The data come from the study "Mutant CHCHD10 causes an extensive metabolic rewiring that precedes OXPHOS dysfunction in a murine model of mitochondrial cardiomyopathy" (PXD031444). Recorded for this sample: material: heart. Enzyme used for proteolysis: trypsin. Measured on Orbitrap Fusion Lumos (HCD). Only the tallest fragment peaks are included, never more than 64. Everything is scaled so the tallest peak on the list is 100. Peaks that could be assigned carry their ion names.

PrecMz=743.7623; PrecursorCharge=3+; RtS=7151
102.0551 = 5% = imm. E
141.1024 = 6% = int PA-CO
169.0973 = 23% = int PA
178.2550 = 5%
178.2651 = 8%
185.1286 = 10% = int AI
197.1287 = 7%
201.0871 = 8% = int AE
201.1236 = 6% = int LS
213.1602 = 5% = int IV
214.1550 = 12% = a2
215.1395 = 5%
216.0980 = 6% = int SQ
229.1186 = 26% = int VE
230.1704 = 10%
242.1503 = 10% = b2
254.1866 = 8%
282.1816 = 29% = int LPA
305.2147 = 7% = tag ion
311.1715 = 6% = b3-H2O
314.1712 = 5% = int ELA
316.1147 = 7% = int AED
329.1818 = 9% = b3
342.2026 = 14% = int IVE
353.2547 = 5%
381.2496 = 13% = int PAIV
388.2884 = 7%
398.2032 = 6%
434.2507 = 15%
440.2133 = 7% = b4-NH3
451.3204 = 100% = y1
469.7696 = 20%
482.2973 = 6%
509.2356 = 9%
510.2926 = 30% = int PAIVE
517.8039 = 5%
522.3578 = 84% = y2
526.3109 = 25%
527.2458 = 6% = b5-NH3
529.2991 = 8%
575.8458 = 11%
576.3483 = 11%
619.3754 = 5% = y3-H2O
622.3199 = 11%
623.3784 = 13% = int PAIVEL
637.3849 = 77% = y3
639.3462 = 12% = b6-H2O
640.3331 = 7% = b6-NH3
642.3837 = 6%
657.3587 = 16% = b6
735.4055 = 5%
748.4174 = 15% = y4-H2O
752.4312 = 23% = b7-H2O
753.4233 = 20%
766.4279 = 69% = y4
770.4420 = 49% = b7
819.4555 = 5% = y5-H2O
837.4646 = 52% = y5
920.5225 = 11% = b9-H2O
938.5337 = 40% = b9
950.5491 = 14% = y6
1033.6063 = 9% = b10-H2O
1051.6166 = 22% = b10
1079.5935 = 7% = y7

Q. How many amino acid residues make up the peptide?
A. It has 18 residues.

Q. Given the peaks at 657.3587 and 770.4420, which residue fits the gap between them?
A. Gap: 113.0833 | Match: leucine or isoleucine (L/I) | Residue mass: 113.0841

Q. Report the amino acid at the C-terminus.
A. Lysine (K)

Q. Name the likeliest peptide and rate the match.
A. QLSQSLLPAIVELAEDAK[TMTpro] (firm, 99%)

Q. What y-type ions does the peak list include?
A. y1, y2, y3, y4, y5, y6 and y7.

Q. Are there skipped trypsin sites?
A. There are none.